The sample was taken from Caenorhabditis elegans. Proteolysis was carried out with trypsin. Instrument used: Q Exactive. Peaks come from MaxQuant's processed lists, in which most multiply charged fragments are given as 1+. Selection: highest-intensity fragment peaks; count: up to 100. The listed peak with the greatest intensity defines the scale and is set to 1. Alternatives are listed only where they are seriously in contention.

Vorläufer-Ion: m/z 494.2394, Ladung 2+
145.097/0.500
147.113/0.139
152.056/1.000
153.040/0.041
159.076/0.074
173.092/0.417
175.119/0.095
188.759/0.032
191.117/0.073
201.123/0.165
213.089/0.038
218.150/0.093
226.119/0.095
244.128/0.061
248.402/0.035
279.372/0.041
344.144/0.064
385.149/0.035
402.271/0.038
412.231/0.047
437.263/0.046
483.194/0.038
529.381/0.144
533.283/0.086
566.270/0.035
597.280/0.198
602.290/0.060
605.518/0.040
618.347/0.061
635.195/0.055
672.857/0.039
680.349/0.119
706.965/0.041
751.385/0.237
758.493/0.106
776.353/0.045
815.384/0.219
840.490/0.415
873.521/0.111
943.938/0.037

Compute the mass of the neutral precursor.
986.464 Da = 2 × (m/z − 1.00728).

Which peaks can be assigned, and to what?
{"y(1)": 175.119, "y(4)": 597.280, "y(6)": 815.384, "b(2)": 173.092, "b(3)": 244.128, "y(4)-CH4SO": 533.283, "y(5)-CH4SO": 680.349, "y(6)-CH4SO": 751.385, "b(3)-H2O": 226.119, "a(2)": 145.097}

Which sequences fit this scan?
* TAAFFM[Oxidation]QR (confidence 0.95)

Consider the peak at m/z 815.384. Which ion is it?
The signal at m/z 815.384 is annotated y(6): the last 6 residues (AFFMQR), charge 1+.

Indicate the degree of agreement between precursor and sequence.
The deviation from the calculated m/z of 494.2395 is -0.1 ppm.

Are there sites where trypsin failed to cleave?
No.

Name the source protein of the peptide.
Serum response factor-binding protein 1 (CELE_F18C12.3, G5EFM7), residues 231 to 238.